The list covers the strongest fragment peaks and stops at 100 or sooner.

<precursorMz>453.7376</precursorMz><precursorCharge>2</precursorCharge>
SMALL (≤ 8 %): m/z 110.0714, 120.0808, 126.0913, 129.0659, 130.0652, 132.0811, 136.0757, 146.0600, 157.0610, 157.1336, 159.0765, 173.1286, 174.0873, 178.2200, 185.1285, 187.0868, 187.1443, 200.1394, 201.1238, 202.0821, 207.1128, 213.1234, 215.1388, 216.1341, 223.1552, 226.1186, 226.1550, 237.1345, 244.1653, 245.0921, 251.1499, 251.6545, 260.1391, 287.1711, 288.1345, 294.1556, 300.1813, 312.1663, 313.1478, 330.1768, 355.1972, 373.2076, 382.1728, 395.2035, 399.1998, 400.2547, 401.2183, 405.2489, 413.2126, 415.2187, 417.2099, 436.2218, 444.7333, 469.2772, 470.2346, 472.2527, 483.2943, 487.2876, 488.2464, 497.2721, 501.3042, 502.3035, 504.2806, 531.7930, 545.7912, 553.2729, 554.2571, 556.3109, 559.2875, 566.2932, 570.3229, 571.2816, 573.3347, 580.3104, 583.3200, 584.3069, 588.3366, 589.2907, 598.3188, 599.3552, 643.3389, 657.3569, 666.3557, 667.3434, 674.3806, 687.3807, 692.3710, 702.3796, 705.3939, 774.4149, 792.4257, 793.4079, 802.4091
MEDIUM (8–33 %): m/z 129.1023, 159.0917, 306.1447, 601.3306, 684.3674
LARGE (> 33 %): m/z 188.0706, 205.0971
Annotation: 205.0971 y(1), 306.1447 y(2), 159.0917 imm. W, 601.3306 b(6), 684.3674 b(7)-H2O, 583.3200 b(6)-H2O, 488.2464 b(5), 702.3796 b(7), 373.2076 internal SALT, 470.2346 b(5)-H2O, 400.2547 internal KSAL, 774.4149 y(7)-H2O, 705.3939 y(6), 444.7333 p-H2O^2+, 288.1345 y(2)-H2O, 573.3347 a(6), 174.0873 a(2), 202.0821 b(2), 584.3069 b(6)-NH3, 792.4257 y(7), 313.1478 b(3)-NH3, 312.1663 b(3)-H2O, 687.3807 y(6)-H2O, 472.2527 y(4)-H2O, 417.2099 b(4), 287.1711 internal KSA, 330.1768 b(3), 559.2875 y(5)-H2O, 401.2183 y(3)-H2O, 187.0868 y(1)-H2O, 674.3806 a(7), 399.1998 b(4)-H2O
Best hit: NSKSALTW (prob. 0.99)
Elemental formula: C40H63N11O13
Precursor mass error: -0.0 ppm
Bonds covered: 7 of 7
Protein: Macrophage mannose receptor 1 (MRC1, P22897)
Protein positions: 233-240
Measured neutral mass: 905.461 Da

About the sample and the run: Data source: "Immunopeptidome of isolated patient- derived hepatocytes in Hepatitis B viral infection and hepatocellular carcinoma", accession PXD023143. The biological source of the sample is Homo sapiens. Sample conditions: extract: HLA-I bound peptides (immunoprecipitation). No protease was added before measurement. Spectra were acquired by HCD fragmentation; the instrument was Orbitrap Fusion Lumos.